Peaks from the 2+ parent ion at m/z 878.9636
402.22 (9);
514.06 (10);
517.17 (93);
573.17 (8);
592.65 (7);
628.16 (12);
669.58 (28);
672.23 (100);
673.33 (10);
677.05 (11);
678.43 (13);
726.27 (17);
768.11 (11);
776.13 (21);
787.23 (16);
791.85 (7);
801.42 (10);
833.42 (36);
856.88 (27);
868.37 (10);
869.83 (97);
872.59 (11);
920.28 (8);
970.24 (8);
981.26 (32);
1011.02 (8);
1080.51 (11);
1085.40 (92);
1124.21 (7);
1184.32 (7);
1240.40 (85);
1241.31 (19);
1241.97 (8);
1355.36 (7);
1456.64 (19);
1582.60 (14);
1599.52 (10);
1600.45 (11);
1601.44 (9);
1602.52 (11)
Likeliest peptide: [TMT6plex]-ATDC[Carbamidomethyl]VGHDVATLLR
Reliability: near certain
Precursor mass error: -0.8 ppm
Intensity explained: 79%
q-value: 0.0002
Protein: Hexokinase-1 (Hk1, P17710)
Protein positions: 681-694
Organism: Mus musculus
Peak identities:
  573.17 y5
  672.23 y6
  787.23 y7
  981.26 y9
  1080.51 y10
  1240.40 y11
  1355.36 y12
  678.43 y12^2
  1456.64 y13
  402.22 b2
  517.17 b3
  677.05 b4
  776.13 b5
  833.42 b6
  970.24 b7
  1085.40 b8
  1184.32 b9
  592.65 b9^2
  628.16 b10^2
  1582.60 b13
  791.85 b13^2
  869.83 precursor-H2O^2
  673.33 y6 iso1
  1241.31 y11 iso1

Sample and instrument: The biological source of the sample is Mus musculus. The protein sample was treated with trypsin for digestion. Fragmentation technique: CID. Fragment masses are of low resolution, good to about 0.5 m/z.